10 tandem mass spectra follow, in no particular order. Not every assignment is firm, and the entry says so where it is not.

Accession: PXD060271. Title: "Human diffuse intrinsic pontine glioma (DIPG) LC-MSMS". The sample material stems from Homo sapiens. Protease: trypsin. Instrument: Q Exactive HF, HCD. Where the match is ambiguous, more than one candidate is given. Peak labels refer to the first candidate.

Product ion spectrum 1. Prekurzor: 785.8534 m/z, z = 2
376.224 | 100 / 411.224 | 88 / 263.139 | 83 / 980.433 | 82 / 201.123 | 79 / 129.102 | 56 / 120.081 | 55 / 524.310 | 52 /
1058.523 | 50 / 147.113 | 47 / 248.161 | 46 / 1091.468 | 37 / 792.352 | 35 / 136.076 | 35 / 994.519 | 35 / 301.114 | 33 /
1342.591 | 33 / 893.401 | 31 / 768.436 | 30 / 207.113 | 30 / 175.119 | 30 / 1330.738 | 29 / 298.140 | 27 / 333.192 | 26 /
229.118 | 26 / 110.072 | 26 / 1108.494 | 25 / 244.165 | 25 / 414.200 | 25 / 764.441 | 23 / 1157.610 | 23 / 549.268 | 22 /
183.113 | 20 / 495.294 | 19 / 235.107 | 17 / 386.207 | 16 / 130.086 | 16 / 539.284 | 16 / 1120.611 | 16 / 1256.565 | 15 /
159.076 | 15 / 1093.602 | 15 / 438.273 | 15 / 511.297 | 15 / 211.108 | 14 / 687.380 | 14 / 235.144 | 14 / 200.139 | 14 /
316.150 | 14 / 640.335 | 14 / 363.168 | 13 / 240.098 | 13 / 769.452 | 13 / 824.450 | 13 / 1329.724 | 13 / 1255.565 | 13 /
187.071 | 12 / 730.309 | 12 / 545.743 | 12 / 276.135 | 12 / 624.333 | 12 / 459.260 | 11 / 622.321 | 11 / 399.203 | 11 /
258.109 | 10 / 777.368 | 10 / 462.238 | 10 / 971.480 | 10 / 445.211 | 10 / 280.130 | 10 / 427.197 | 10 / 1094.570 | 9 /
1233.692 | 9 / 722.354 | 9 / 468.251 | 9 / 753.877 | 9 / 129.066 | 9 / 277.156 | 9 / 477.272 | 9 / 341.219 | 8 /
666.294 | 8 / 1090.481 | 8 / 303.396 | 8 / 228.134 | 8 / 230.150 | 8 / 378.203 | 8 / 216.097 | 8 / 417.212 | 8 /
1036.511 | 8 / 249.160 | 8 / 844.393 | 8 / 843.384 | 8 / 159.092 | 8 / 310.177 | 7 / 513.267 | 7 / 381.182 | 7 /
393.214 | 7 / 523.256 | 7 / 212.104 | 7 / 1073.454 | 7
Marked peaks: [(147.113, "y1"), (333.192, "y2"), (462.238, "y3"), (549.268, "y4"), (792.352, "y6"), (893.401, "y7"), (980.433, "y8"), (1108.494, "y9"), (1255.565, "y10"), (1342.591, "y11"), (229.118, "b2"), (316.150, "b3"), (129.102, "y1-H2O"), (130.086, "y1-NH3"), (1090.481, "y9-H2O"), (545.743, "y9-H2O^2+"), (211.108, "b2-H2O"), (298.140, "b3-H2O"), (445.211, "b4-H2O"), (1091.468, "b10-H2O"), (201.123, "a2"), (363.168, "internal SFQ"), (120.081, "imm(F)"), (159.092, "imm(W)"), (1256.565, "y10 13C")]
Sequence: EVSFQSTGE[+57.0215]SEWK
P(correct): 0.70
Measured neutral mass: 1569.692 Da

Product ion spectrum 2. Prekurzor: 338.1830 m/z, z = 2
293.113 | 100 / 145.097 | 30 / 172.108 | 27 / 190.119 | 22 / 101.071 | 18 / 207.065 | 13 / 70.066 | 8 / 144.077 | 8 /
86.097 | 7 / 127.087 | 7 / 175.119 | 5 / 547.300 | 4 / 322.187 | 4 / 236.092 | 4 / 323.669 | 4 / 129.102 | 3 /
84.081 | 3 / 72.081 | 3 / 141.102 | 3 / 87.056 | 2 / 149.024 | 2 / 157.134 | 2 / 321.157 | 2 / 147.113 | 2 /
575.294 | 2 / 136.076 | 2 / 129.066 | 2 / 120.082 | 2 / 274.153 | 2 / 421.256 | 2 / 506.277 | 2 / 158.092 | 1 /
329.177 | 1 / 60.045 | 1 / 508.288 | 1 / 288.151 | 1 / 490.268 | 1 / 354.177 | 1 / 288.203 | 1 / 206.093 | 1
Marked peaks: [(175.119, "y1"), (322.187, "y2"), (421.256, "y3"), (547.300, "y5"), (274.153, "y5^2+"), (129.066, "b2"), (354.177, "b5"), (101.071, "a2"), (158.092, "a3"), (329.177, "p-H2O^2+"), (72.081, "imm(V)"), (120.082, "imm(F)")]
Sequence: GAGS[-18.0106]VFR
P(correct): 0.35
Measured neutral mass: 674.351 Da

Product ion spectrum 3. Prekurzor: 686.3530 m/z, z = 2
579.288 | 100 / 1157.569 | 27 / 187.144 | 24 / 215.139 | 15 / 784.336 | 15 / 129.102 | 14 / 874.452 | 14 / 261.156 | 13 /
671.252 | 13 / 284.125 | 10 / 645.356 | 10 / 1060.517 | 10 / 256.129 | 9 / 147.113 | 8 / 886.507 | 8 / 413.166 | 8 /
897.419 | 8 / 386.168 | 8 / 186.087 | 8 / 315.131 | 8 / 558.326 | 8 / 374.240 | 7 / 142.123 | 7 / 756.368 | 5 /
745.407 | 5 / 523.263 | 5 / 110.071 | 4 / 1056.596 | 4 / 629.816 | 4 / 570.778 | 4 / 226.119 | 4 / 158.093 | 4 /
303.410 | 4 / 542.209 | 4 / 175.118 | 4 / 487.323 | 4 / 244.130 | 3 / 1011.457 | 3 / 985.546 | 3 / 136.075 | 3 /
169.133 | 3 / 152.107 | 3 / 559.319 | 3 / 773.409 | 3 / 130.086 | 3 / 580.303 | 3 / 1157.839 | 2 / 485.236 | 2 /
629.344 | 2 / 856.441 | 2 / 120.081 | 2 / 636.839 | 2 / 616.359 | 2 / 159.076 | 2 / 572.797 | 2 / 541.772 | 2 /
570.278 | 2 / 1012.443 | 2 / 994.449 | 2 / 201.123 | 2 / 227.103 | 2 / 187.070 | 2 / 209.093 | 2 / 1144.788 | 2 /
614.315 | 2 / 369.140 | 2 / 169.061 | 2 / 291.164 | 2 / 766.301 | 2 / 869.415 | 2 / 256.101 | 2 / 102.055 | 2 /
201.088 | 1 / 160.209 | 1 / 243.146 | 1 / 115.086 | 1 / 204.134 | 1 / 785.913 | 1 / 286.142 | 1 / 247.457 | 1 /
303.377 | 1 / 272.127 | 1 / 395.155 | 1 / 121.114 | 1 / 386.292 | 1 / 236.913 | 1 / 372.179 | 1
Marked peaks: [(147.113, "y1"), (261.156, "y2"), (374.240, "y3"), (487.323, "y4"), (745.407, "y6"), (874.452, "y7"), (1060.517, "y8"), (1157.569, "y9"), (579.288, "y9^2+"), (629.816, "y10^2+"), (215.139, "b2"), (129.102, "y1-H2O"), (130.086, "y1-NH3"), (243.146, "y2-H2O"), (244.130, "y2-NH3"), (856.441, "y7-H2O"), (570.278, "y9-H2O^2+"), (570.778, "y9-NH3^2+"), (187.144, "a2"), (256.129, "internal PE[+57.0215]-CO"), (284.125, "internal PE[+57.0215]"), (372.179, "internal EEI"), (395.155, "internal PE[+57.0215]E-H2O"), (413.166, "internal PE[+57.0215]E"), (542.209, "internal PE[+57.0215]EE"), (671.252, "internal PE[+57.0215]EEE"), (784.336, "internal PE[+57.0215]EEEI"), (102.055, "imm(E)")]
Sequence: LTPE[+57.0215]EEEILNK
P(correct): 0.75
Measured neutral mass: 1370.691 Da

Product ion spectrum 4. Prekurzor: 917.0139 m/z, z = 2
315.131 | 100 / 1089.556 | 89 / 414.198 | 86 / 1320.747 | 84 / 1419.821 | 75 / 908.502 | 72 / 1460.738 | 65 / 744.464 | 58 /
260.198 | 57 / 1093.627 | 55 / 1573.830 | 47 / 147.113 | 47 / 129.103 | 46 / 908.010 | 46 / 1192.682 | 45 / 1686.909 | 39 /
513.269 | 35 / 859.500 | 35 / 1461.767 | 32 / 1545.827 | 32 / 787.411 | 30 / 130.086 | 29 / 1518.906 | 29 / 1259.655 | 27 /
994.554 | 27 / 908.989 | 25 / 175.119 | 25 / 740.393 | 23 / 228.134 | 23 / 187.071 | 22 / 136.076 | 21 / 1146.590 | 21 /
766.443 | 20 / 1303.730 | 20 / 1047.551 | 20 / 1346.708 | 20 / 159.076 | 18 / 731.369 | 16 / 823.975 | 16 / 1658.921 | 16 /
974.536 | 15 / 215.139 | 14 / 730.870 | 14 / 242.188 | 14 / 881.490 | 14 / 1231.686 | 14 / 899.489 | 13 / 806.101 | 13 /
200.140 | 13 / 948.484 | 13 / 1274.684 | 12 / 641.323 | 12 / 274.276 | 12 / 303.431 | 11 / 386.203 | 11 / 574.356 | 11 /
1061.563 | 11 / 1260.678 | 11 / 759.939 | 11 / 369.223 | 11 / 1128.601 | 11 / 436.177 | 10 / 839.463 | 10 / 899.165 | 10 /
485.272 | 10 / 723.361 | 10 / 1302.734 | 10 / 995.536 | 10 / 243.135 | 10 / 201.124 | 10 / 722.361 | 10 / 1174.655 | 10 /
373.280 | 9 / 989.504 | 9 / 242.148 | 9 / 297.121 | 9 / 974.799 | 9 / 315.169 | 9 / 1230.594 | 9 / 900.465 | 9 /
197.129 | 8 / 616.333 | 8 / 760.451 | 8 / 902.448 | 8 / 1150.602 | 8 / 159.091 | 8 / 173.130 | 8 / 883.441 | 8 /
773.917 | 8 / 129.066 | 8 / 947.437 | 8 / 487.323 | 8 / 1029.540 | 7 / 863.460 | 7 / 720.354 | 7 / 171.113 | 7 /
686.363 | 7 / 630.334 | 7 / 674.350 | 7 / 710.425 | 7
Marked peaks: [(147.113, "y1"), (260.198, "y2"), (373.280, "y3"), (487.323, "y4"), (574.356, "y5"), (744.464, "y7"), (994.554, "y9"), (1093.627, "y10"), (1192.682, "y11"), (1320.747, "y12"), (1419.821, "y13"), (710.425, "y13^2+"), (1518.906, "y14"), (759.939, "y14^2+"), (823.975, "y15^2+"), (859.500, "y16^2+"), (187.071, "b2"), (315.131, "b3"), (414.198, "b4"), (513.269, "b5"), (641.323, "b6"), (740.393, "b7"), (839.463, "b8"), (1089.556, "b10"), (1146.590, "b11"), (1259.655, "b12"), (1346.708, "b13"), (1460.738, "b14"), (1573.830, "b15"), (1686.909, "b16"), (129.103, "y1-H2O"), (130.086, "y1-NH3"), (242.188, "y2-H2O"), (863.460, "y8-H2O"), (1302.734, "y12-H2O"), (1303.730, "y12-NH3"), (297.121, "b3-H2O"), (723.361, "b7-NH3"), (159.076, "a2"), (386.203, "a4"), (485.272, "a5"), (1061.563, "a10"), (1545.827, "a15"), (1658.921, "a16"), (908.010, "p-H2O^2+"), (908.502, "p-NH3^2+"), (171.113, "internal GL"), (173.130, "internal LS-CO"), (200.140, "internal QV-CO"), (201.124, "internal LS"), (228.134, "internal QV"), (315.169, "internal LSN")]
Sequence: DAQVVQVVLDGLSNILK plus a sodium ion in place of a proton (+21.982 Da), site not determined
P(correct): 0.90
Source protein: Importin subunit alpha-3 (KPNA4, O00629); Species: Homo sapiens; Measured neutral mass: 1832.013 Da

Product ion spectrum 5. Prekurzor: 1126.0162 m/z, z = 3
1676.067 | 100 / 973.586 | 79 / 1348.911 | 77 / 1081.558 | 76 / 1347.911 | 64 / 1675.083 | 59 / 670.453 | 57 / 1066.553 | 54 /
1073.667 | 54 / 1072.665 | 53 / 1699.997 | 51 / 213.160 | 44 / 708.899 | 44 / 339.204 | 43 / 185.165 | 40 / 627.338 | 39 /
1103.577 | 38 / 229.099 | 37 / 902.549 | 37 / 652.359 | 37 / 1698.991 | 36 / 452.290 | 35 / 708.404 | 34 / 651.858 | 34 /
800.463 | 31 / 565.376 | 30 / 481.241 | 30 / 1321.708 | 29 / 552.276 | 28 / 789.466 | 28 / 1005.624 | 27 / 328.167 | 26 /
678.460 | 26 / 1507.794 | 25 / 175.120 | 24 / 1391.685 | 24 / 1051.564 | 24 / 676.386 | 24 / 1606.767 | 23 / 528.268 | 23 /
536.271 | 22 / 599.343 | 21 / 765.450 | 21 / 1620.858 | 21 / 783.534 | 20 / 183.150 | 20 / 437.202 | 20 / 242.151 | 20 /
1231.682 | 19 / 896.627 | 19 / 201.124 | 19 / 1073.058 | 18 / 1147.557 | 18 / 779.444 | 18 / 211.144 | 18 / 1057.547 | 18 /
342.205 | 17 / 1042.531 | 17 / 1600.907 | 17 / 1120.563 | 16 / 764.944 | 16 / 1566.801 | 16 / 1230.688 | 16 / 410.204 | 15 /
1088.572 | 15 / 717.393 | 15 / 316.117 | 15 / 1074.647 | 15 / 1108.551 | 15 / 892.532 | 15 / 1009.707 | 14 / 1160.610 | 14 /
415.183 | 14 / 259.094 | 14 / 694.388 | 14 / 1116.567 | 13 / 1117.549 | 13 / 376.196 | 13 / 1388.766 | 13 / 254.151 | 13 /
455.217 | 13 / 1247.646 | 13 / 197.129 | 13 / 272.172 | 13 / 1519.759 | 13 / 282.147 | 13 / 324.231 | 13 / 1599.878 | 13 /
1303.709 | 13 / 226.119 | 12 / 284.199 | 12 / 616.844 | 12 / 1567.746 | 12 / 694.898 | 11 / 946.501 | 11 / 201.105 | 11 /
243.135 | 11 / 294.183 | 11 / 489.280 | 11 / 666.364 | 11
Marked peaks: [(670.453, "y6"), (783.534, "y7"), (896.627, "y8"), (1009.707, "y9"), (1347.911, "y12"), (1675.083, "y15"), (213.160, "b2"), (342.205, "b3"), (528.268, "b5"), (627.338, "b6"), (1231.682, "b11"), (651.858, "b12^2+"), (708.404, "b13^2+"), (764.944, "b14^2+"), (800.463, "b15^2+"), (1698.991, "b16"), (1230.688, "b23-NH3^2+"), (185.165, "a2"), (599.343, "a6"), (254.151, "internal GVP"), (284.199, "internal LAV"), (316.117, "internal EEG"), (324.231, "internal ILP"), (339.204, "internal PLQ"), (415.183, "internal VEEG"), (452.290, "internal PLQI"), (565.376, "internal PLQII"), (666.364, "internal PMVPLQ"), (676.386, "internal PKEHLA"), (678.460, "internal PLQIIL"), (652.359, "b12^2+ 13C"), (765.450, "b14^2+ 13C"), (1348.911, "y12 13C"), (1699.997, "b16 13C")]
Sequence: LVEEGVPKEHLALLAVPMVPLQIILPLIISK as its M+3 isotope
P(correct): 0.85
Close rivals: LVEEGVPKEHLALLAVPMVPLQ[+0.9840]IILPLIISK as its M+2 isotope [0.15]
A deamidated peptide is hard to tell from a heavier isotope of the unmodified one.
Source protein: Acetyl-coenzyme A transporter 1 (SLC33A1, O00400); Species: Homo sapiens; Measured neutral mass: 3375.027 Da (M+3 peak)

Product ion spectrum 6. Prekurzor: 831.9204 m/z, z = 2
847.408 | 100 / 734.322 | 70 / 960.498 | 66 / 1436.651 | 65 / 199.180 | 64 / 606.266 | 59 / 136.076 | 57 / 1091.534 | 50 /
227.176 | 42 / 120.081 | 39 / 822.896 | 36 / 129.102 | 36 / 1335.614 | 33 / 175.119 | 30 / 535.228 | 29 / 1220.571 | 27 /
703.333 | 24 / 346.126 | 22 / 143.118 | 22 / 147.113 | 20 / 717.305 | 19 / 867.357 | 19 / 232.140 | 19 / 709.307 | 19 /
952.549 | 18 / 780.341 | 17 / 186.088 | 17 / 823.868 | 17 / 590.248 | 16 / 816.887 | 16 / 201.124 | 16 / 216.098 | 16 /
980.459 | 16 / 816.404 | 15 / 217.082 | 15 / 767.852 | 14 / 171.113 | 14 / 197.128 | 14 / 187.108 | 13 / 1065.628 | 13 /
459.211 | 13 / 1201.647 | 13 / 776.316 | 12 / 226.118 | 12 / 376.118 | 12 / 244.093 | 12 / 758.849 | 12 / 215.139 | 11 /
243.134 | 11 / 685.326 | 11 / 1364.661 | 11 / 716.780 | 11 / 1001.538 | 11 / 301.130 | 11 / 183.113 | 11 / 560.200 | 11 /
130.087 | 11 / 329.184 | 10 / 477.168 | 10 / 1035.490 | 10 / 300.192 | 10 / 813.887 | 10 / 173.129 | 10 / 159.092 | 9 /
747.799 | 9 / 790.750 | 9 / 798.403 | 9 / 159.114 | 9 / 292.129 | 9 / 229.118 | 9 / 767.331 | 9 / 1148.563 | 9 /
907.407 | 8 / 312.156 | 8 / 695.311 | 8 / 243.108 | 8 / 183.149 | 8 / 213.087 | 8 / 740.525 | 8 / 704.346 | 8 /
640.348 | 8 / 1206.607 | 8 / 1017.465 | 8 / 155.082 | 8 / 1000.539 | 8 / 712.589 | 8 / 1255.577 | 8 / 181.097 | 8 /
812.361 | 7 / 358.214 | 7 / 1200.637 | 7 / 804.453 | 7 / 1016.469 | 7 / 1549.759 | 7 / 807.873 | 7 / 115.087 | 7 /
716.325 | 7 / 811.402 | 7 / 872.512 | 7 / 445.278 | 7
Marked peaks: [(175.119, "y1"), (232.140, "y2"), (535.228, "y4"), (606.266, "y5"), (734.322, "y6"), (847.408, "y7"), (960.498, "y8"), (1091.534, "y9"), (1220.571, "y10"), (1335.614, "y11"), (1436.651, "y12"), (227.176, "b2"), (703.333, "b6"), (717.305, "y6-NH3"), (685.326, "b6-H2O"), (798.403, "b7-H2O"), (199.180, "a2"), (197.128, "internal LT-H2O"), (215.139, "internal LT"), (217.082, "internal TD"), (346.126, "internal TDE"), (358.214, "internal MLL"), (376.118, "internal DEM"), (459.211, "internal LTDE"), (477.168, "internal TDEM")]
Sequence: ILTDEMLLQAC[+71.0371]EGR
P(correct): 0.75
Measured neutral mass: 1661.826 Da

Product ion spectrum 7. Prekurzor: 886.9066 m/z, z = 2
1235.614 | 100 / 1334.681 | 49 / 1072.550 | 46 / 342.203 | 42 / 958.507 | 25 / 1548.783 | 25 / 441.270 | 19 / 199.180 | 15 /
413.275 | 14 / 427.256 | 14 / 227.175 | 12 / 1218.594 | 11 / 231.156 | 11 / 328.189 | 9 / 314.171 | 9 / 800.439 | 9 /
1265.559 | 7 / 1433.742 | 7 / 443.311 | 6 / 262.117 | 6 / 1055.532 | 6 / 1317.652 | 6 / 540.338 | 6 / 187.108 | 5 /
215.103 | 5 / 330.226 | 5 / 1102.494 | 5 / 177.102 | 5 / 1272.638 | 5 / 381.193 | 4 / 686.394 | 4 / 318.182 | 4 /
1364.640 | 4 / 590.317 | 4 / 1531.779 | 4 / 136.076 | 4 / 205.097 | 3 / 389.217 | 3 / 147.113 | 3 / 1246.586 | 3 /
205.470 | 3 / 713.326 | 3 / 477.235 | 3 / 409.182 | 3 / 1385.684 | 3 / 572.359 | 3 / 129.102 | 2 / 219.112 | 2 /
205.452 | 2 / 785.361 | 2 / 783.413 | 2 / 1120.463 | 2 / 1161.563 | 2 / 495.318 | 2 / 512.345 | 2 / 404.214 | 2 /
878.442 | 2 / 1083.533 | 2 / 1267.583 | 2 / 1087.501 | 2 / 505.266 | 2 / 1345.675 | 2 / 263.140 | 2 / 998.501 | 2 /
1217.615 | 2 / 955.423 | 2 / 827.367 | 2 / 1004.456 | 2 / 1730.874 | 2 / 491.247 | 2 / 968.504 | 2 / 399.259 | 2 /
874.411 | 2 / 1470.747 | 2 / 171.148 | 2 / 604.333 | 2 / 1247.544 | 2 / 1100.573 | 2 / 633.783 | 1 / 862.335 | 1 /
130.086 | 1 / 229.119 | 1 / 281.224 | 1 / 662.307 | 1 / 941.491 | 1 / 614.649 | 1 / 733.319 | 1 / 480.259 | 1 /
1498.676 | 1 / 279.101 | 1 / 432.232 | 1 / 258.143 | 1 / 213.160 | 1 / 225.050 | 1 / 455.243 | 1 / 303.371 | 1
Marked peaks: [(147.113, "y1"), (404.214, "y4"), (713.326, "y6"), (827.367, "y7"), (955.423, "y8"), (1102.494, "y9"), (1265.559, "y10"), (1364.640, "y11"), (205.097, "b2"), (262.117, "b3"), (409.182, "b4"), (129.102, "y1-H2O"), (130.086, "y1-NH3"), (1247.544, "y10-H2O"), (177.102, "a2"), (381.193, "a4"), (136.076, "imm(Y)")]
Sequence: GFGFVYFQNH[+57.0215]DAADK
P(correct): 0.30
Close rivals: GFGFVYFQNHD[+57.0215]AADK [0.05]
These differ only in where the modification sits.
Measured neutral mass: 1771.799 Da

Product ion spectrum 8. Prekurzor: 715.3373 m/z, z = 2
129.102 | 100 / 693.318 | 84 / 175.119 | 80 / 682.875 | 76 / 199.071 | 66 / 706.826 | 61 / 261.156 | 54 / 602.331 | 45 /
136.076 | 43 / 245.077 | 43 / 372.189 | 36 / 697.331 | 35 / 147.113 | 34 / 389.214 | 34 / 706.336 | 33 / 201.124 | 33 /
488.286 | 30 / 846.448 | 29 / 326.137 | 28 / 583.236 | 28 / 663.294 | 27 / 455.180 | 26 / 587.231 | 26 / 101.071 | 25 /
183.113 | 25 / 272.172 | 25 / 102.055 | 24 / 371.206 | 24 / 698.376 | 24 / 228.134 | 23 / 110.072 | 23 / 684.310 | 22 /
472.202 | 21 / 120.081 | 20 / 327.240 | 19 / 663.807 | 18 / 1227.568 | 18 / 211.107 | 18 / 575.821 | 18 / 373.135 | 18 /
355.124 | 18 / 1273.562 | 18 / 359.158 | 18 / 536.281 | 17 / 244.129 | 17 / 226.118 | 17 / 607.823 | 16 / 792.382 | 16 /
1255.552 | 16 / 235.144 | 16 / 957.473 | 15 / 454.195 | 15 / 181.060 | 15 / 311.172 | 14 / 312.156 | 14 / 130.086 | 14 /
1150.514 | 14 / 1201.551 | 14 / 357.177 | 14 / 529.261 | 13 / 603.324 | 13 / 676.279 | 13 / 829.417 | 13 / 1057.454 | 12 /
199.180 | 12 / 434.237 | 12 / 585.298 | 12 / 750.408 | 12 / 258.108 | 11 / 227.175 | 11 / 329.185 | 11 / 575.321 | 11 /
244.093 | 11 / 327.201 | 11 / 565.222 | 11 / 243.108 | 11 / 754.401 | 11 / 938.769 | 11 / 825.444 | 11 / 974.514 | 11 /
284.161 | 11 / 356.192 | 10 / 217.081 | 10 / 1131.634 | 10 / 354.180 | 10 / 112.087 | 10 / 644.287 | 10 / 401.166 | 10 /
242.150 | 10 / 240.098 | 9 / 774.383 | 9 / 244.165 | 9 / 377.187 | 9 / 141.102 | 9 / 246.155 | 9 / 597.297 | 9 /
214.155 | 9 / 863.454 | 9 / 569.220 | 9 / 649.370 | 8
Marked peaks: nothing assigned
Sequence: no peptide assigned
Measured neutral mass: 1428.660 Da

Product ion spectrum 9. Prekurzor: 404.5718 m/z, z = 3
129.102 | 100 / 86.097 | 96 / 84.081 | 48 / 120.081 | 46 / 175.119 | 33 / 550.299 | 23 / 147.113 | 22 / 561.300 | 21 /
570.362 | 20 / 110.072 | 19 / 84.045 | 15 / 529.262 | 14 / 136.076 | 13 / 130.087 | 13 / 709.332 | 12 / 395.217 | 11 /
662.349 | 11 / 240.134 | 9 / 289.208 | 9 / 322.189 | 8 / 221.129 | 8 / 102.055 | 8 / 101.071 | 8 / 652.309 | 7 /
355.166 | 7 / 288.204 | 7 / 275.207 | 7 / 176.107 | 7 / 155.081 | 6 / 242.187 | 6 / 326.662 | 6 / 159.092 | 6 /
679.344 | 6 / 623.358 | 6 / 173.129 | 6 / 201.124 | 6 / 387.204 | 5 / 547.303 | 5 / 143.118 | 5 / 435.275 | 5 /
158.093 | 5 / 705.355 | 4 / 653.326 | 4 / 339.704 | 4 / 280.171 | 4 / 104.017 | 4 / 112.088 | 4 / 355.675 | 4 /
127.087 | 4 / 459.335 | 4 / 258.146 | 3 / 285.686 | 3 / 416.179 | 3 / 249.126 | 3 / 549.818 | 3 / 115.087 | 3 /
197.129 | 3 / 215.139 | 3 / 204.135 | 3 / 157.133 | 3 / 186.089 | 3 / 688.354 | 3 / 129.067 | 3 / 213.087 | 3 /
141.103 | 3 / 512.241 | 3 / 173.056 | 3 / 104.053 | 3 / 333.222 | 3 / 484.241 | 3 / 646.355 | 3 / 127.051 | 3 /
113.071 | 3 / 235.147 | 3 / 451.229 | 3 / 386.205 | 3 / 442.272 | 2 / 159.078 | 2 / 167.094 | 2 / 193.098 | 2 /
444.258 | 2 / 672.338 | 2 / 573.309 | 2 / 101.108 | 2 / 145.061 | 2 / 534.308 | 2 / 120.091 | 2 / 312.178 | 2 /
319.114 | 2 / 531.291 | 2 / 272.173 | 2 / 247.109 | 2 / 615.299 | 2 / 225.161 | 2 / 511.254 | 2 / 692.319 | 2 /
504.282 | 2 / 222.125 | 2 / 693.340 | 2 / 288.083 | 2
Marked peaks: [(147.113, "y1"), (275.207, "y2"), (459.335, "y4"), (570.362, "y5"), (285.686, "y5^2+"), (549.818, "y10^2+"), (242.187, "b2"), (529.262, "b5"), (129.102, "y1-H2O"), (130.087, "y1-NH3"), (225.161, "b2-NH3"), (141.103, "b3-H2O^2+"), (511.254, "b5-H2O"), (512.241, "b5-NH3"), (288.083, "internal GDD"), (416.179, "internal KGDD"), (84.081, "imm(K-NH3)"), (86.097, "imm(L/I)"), (101.108, "imm(K)")]
Sequence: LKGDDLQ[-17.0265]AIKK
P(correct): 0.75
Measured neutral mass: 1210.694 Da

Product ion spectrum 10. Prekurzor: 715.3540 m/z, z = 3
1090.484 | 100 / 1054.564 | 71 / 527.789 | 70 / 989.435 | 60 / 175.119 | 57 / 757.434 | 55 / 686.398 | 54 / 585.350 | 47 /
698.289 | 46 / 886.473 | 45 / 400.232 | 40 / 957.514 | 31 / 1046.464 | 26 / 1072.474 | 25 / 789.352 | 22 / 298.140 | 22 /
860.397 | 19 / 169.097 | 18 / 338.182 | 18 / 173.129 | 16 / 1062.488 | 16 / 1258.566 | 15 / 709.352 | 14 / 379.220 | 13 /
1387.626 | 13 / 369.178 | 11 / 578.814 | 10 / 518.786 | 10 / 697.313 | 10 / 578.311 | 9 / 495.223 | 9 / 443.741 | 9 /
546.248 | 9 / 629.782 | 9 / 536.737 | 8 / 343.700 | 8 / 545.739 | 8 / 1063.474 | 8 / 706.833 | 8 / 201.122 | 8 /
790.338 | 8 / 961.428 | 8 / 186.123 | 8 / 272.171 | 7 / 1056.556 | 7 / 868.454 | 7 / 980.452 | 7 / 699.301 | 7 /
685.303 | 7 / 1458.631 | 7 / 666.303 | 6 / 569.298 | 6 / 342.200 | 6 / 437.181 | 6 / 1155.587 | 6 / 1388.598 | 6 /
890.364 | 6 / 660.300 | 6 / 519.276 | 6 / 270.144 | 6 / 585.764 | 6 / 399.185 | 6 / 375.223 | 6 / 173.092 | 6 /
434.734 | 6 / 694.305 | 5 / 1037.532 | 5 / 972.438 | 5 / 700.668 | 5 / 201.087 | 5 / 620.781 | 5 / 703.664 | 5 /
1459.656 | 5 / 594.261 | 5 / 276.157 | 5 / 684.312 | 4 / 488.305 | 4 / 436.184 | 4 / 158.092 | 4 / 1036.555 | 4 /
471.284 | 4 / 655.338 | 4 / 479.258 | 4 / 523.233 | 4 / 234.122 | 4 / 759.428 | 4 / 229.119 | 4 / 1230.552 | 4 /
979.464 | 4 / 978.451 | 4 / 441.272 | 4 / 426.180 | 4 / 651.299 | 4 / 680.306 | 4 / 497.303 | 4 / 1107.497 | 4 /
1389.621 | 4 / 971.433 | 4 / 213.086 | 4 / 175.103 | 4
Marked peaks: [(175.119, "y1"), (400.232, "y3"), (585.350, "y5"), (686.398, "y6"), (343.700, "y6^2+"), (757.434, "y7"), (379.220, "y7^2+"), (886.473, "y8"), (443.741, "y8^2+"), (957.514, "y9"), (479.258, "y9^2+"), (1054.564, "y10"), (527.789, "y10^2+"), (578.311, "y11^2+"), (201.122, "b2"), (660.300, "b5"), (789.352, "b6"), (860.397, "b7"), (989.435, "b8"), (495.223, "b8^2+"), (1090.484, "b9"), (545.739, "b9^2+"), (594.261, "b10^2+"), (1258.566, "b11"), (629.782, "b11^2+"), (1387.626, "b12"), (694.305, "b12^2+"), (1458.631, "b13"), (158.092, "y1-NH3"), (868.454, "y8-H2O"), (434.734, "y8-H2O^2+"), (1036.555, "y10-H2O"), (1037.532, "y10-NH3"), (518.786, "y10-H2O^2+"), (519.276, "y10-NH3^2+"), (569.298, "y11-H2O^2+"), (971.433, "b8-H2O"), (1072.474, "b9-H2O"), (536.737, "b9-H2O^2+"), (585.764, "b10-NH3^2+"), (620.781, "b11-H2O^2+"), (685.303, "b12-H2O^2+"), (173.129, "a2"), (1062.488, "a9"), (709.352, "p-H2O^3+"), (169.097, "internal PA"), (173.092, "internal AT"), (186.123, "internal GK"), (201.087, "internal EA"), (270.144, "internal TPA"), (298.140, "internal PAE"), (369.178, "internal PAEA"), (399.185, "internal AETP"), (578.814, "y11^2+ 13C")]
Sequence: SLC[+57.0215]R[+14.0157]EEAETPAEATGKPQR
P(correct): 0.35
Close rivals: SLC[+57.0215]REE[+14.0157]AETPAEATGKPQR [0.25]; SLC[+57.0215]RE[+14.0157]EAETPAEATGKPQR [0.25]
These differ only in where the modification sits.
Source protein: Protein KRI1 homolog (KRI1, Q8N9T8); Species: Homo sapiens; Measured neutral mass: 2143.040 Da